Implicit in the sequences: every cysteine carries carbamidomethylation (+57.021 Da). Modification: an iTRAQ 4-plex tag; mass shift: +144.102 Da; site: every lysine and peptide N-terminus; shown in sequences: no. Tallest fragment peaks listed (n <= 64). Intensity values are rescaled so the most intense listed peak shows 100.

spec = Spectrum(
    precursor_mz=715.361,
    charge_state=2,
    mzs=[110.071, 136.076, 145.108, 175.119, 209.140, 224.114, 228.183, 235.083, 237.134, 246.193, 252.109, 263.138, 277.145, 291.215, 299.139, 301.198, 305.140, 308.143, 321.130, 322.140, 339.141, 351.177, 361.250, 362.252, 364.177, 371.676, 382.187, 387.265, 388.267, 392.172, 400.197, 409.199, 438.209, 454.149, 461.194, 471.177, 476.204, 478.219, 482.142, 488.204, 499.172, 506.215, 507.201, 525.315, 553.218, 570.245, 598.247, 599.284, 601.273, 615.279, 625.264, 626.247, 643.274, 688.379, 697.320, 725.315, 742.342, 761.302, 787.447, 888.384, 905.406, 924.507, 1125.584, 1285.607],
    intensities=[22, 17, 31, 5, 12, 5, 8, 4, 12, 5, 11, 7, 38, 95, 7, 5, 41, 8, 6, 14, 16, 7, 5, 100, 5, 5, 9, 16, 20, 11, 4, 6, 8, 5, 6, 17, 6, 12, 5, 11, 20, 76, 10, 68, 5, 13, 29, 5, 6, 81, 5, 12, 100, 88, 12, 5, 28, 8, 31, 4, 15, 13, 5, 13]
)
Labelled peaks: b4 at 643.274, y2 at 362.252, y1 at 291.215, y4 at 688.379, a4 at 615.279, b3 at 506.215, y3 at 525.315, b1 at 305.140, a1 at 277.145, y5 at 787.447, tag ion at 145.108, b5 at 742.342, H immonium at 110.071, Y immonium at 136.076, internal SNH at 339.141, b6 at 905.406, b4++ at 322.140, y6 at 924.507, a3 at 478.219, internal HV at 237.134, internal HV-CO at 209.140, b4-NH3 at 626.247, b3-H2O at 488.204, internal NH at 252.109, b2 at 392.172, internal SNHV at 438.209, internal VY at 263.138, internal NHV at 351.177, internal SNH-H2O at 321.130, b5-NH3 at 725.315, b4-H2O at 625.264, b5++ at 371.676, a2 at 364.177, y8 at 1125.584, internal NH-CO at 224.114, b6-NH3 at 888.384, internal HVY at 400.197
Proposed peptides:
1. CSNHVYYAK, probability 0.99
Calculated mass: 1428.7064 Da
Share of listed intensity explained: 80%
Cleavages seen: 8 of 8
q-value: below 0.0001
Source protein: Acrosin-binding protein (Acrbp, Q3V140)
Residues: 110-118
Species: Mus musculus
Precursor neutral mass: 1428.707 Da

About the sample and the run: The sample is from Mus musculus. Protein digestion was performed with trypsin. Acquisition instrument: Q Exactive.